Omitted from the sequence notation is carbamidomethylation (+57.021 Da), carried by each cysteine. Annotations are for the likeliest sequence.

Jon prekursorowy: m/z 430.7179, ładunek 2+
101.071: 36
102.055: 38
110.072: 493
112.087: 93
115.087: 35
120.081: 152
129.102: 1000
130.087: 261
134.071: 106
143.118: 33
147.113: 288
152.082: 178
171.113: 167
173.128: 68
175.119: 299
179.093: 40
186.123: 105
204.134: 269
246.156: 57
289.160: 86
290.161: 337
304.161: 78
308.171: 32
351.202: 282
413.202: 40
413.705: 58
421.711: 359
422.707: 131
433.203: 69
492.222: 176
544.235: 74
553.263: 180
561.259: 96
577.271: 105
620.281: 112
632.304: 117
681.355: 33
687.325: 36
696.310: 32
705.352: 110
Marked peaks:
mz,ion
147.113,y1 +K
204.134,y2 +G
351.202,y3 +F
553.263,y5 +SD
681.355,y6 +K
308.171,b2 +[+42.0106]-HK
129.102,y1-H2O
130.087,y1-NH3
186.123,y2-H2O
290.161,b2-H2O
492.222,b4-H2O
696.310,b6-H2O
152.082,a1
421.711,prec-H2O++
110.072,imm. H
120.081,imm. F
Likeliest peptide: [+42.0106]-HKSDFGK
How sure: fairly confident, 90%
Theoretical neutral mass: 859.4188 Da | Precursor mass error: +2.8 ppm | Bonds covered: 5 of 6 | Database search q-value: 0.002 | From protein: Calreticulin (CALR, P27797) | Neutral mass: 859.421 Da

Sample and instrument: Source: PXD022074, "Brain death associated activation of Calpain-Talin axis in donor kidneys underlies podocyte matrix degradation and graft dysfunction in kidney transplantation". The material is from Homo sapiens. The sample: run type: fraction series; material: kidney cortex biopsy, pooled; fraction: gel slice 13. Proteins were digested with trypsin. Instrument for these spectra: Q Exactive HF.